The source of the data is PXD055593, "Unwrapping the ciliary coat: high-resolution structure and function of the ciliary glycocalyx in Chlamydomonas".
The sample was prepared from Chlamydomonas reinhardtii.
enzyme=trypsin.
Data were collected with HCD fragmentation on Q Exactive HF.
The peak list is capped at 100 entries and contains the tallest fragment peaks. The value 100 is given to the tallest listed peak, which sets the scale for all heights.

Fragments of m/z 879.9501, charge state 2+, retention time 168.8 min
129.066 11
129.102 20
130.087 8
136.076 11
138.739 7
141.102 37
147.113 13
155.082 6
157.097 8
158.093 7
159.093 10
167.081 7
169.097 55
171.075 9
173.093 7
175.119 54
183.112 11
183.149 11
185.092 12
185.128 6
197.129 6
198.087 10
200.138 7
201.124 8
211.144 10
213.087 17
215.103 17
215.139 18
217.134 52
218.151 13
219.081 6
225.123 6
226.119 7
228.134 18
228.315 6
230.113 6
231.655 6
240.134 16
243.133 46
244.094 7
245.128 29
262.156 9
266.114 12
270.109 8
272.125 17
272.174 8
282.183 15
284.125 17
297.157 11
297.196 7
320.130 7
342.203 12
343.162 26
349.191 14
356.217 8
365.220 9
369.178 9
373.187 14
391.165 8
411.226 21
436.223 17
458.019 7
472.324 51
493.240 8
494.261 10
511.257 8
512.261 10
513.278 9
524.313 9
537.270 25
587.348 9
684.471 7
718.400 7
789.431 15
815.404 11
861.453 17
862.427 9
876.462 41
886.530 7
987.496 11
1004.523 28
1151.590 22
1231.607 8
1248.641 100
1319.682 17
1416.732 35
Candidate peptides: {"AGVDPAPFQSAMDALIR": 0.99}
Elemental formula: C77H123N21O24S | Bond coverage: 13 of 16 | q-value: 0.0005
Peak identities: 1248.641 y(11), 175.119 y(1), 472.324 y(4), 876.462 y(8), 1416.732 y(13), 1004.523 y(9), 343.162 b(4), 1151.590 y(10), 228.134 b(3), 1319.682 y(12), 284.125 internal-DPA, 272.125 internal-GVD, 789.431 y(7), 373.187 internal-PFQ, 129.066 b(2), 987.496 y(9)-17, 369.178 internal-GVDP, 587.348 y(5), 1231.607 y(11)-17, 511.257 b(6), 493.240 b(6)-18, 200.138 a(3), 718.400 y(6), 158.093 y(1)-17